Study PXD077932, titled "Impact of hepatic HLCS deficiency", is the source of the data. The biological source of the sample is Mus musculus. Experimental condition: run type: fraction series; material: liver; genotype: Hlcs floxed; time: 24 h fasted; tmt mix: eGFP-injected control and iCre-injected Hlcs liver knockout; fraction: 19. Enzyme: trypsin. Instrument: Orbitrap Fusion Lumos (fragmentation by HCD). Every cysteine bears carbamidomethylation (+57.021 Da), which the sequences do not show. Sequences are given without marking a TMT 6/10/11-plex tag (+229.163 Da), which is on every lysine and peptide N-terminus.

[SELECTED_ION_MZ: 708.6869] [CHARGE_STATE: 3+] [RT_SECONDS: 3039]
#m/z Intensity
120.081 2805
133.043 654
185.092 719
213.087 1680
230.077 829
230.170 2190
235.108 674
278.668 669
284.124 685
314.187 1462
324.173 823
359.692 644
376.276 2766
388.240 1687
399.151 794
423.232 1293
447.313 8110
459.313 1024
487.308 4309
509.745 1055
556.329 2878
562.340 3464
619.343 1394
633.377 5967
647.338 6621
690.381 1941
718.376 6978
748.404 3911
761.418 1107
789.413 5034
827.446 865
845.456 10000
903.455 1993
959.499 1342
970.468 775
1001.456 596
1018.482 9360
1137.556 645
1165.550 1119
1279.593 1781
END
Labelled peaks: 376.276 [y1], 447.313 [y2], 562.340 [y3], 633.377 [y4], 748.404 [y5], 845.456 [y6], 423.232 [y6^2], 959.499 [y7], 388.240 [b2], 487.308 [b3], 647.338 [b4], 718.376 [b5], 789.413 [b6], 903.455 [b7], 1018.482 [b8], 1165.550 [b9], 1279.593 [b10], 827.446 [y6-H2O], 1001.456 [b8-NH3], 459.313 [a3], 619.343 [a4], 690.381 [a5], 761.418 [a6], 1137.556 [a9], 185.092 [int. PD-CO], 213.087 [int. PD], 230.077 [int. ND], 284.124 [int. PDA], 399.151 [int. PDAD], 120.081 [imm(F)], 133.043 [imm(C(cam))], 230.170 [whole tag]
Best candidate: GTVCAANDFNPDADAK (almost certain, 99%)
Modified residues: only the fixed ones
Monoisotopic mass: 2123.0359 Da
Explained intensity: 91%
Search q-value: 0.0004
Precursor neutral mass: 2123.039 Da
Stretches of unproven order: G1-T2